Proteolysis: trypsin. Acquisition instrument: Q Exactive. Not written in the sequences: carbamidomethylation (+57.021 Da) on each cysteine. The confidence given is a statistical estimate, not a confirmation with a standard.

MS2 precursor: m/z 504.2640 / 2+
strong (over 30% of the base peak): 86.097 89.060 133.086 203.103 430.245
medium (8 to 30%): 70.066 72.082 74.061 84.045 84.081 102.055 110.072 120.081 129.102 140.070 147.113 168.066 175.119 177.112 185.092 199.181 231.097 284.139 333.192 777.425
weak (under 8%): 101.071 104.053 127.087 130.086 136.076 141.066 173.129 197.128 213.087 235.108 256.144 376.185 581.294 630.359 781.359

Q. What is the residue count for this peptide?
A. It has 8 residues.

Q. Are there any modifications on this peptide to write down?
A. No, none.

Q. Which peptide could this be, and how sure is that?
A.
1) TEFSIPWK, probability 99%

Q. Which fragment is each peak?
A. y1 (147.113), y2 (333.192), y3 (430.245), y5 (630.359), y6 (777.425), b2 (231.097), y1-H2O (129.102), y1-NH3 (130.086), b2-H2O (213.087), a1 (74.061), a2 (203.103), int FS (235.108), int PW-CO (256.144), int PW (284.139), immonium P (70.066), immonium E-H2O (84.045), immonium K-NH3 (84.081), immonium L/I (86.097), immonium E (102.055), immonium F (120.081)

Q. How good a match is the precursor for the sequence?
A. With a calculated m/z of 504.2635, the error comes to +1.1 ppm.